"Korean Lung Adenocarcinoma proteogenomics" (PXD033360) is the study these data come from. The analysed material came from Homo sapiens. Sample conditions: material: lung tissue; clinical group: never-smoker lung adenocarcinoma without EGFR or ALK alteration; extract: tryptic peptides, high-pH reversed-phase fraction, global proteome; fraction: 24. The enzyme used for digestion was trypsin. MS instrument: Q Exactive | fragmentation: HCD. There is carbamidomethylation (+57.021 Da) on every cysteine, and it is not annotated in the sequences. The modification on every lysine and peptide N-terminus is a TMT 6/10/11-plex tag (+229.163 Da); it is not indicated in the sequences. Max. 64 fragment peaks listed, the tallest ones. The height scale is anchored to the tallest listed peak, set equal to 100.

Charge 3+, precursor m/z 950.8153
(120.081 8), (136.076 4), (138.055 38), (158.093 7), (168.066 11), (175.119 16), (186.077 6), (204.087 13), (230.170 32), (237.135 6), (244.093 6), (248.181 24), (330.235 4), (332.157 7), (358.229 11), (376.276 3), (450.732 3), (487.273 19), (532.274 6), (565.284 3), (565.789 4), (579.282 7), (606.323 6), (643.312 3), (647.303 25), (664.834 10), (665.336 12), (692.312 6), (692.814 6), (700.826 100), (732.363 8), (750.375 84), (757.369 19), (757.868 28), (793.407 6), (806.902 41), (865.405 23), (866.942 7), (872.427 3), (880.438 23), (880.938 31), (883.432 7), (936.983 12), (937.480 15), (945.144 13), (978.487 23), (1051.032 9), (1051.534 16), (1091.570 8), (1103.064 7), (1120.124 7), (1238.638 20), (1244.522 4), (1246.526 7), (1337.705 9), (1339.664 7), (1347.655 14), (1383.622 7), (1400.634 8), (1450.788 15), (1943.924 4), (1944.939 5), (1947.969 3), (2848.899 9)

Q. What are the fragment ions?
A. 175.119: y1+, 606.323: y6+, 750.375: y8+, 865.405: y9+, 978.487: y10+, 1091.570: y11+, 1238.638: y12+, 1337.705: y13+, 1450.788: y14+, 358.229: b1+, 487.273: b2+, 647.303: b3+, 450.732: b5++, 579.282: b7++, 643.312: b8++, 1400.634: b9+, 700.826: b9++, 757.369: b10++, 806.902: b11++, 880.438: b12++, 936.983: b13++, 1051.032: b15++, 158.093: y1-NH3+, 332.157: y3-NH3+, 532.274: y5-NH3+, 732.363: y8-H2O+, 883.432: b5-NH3+, 1383.622: b9-NH3+, 692.312: b9-NH3++, 330.235: a1+, 945.144: precursor-NH3+++, 244.093: internal QD, 120.081: immonium F, 230.170: intact tag, 692.814: b9-NH3++ iso1, 757.868: b10++ iso1, 880.938: b12++ iso1, 937.480: b13++ iso1, 1051.534: b15++ iso1

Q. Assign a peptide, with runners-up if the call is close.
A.
1) QECPRQEQDIVFLIDGSGSISSR (99%)

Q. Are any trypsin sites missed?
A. Missed sites: 1, after R5.

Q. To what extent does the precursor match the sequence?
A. With a calculated m/z of 950.8133, the error comes to +2.1 ppm.

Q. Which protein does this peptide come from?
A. Integrin alpha-X (ITGAX, P20702), residues 143 to 165.

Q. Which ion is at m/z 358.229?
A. Identity of m/z 358.229: b1+ - the first residue (Q), charge 1+.